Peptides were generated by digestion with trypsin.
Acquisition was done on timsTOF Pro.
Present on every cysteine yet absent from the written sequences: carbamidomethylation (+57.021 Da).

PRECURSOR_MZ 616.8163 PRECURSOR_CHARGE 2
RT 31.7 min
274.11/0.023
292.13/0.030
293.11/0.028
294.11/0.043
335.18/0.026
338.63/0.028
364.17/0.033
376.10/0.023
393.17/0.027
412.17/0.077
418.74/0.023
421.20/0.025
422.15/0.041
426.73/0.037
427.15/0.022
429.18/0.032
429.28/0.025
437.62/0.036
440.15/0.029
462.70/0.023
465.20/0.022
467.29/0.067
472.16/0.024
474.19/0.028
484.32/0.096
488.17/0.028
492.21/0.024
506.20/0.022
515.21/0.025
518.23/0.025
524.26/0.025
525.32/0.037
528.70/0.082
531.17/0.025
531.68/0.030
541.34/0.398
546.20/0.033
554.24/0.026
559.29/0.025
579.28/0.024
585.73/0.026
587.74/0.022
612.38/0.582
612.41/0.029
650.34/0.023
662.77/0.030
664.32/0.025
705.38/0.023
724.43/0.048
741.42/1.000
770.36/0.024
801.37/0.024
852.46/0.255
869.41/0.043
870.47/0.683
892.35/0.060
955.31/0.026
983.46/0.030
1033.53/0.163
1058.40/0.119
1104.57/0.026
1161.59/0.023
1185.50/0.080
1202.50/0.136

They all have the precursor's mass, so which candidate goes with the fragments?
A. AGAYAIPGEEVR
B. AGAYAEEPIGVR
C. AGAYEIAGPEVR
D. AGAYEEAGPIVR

Choice D, AGAYEEAGPIVR. Matches among the b and y ions: 4 for A, 5 for B, 6 for C and 9 for D.

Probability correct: 99%
Ion assignments:
y7: 741.42
y8: 870.47
y6: 612.38
y5: 541.34
y8-H2O: 852.46
y9: 1033.53
y4: 484.32
y4-NH3: 467.29
y8-H2O^2: 426.73
GAY internal: 292.13
YE internal: 293.11
b5-H2O: 474.19
y10: 1104.57
b5: 492.21
y11: 1161.59